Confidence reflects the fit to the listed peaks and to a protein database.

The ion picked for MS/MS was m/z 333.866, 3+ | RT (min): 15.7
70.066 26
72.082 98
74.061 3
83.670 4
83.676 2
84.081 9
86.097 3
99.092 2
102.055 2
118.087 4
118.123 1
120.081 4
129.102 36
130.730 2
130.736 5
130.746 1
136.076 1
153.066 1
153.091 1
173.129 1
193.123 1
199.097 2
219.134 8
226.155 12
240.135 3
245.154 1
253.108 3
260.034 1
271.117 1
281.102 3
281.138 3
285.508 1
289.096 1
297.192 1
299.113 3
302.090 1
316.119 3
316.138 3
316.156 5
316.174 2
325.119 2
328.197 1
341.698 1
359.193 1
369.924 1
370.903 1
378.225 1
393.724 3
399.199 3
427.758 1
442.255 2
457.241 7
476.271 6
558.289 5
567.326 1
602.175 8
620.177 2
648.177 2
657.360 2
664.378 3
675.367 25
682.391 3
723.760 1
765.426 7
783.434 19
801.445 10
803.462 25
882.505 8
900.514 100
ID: VPKAQKETV
Conf.: confident
Chemical formula: C44H78N12O14; Monoisotopic mass: 998.5760 Da; Matched intensity: 66%; Backbone bonds with an ion: 6 of 8; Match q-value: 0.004; Protein match: Protein 4.1 (EPB41, P11171); Position in protein: 584-592; Order not shown by the fragments: A4-Q5, K6-E7
Peak identities:
imm P 70.066
imm V 72.082
imm T 74.061
imm K-NH3 84.081
imm E 102.055
y1+ 118.087
y2+ 219.134
internal PK 226.155
internal PKA 297.192
internal KAQ 328.197
internal KET 359.193
y7-NH3++ 393.724
internal AQKE 457.241
y4+ 476.271
y6-H2O+ 657.360
y6+ 675.367
internal PKAQKE 682.391
y7+ 803.462
b8+ 882.505
y8+ 900.514

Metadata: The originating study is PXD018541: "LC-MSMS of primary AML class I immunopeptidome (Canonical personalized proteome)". This sample is of Homo sapiens origin. About 98 million thawed leukemic blasts were snap-frozen. MHC class I peptides were immunopurified and analysed by label-free LC-MS/MS on a Q Exactive HF, mostly in two technical replicates per sample. Sample details: material: leukemic blasts; clinical group: acute myeloid leukemia; extract: MHC class I peptides. The workflow contained no protease digestion step. Recorded on Q Exactive HF.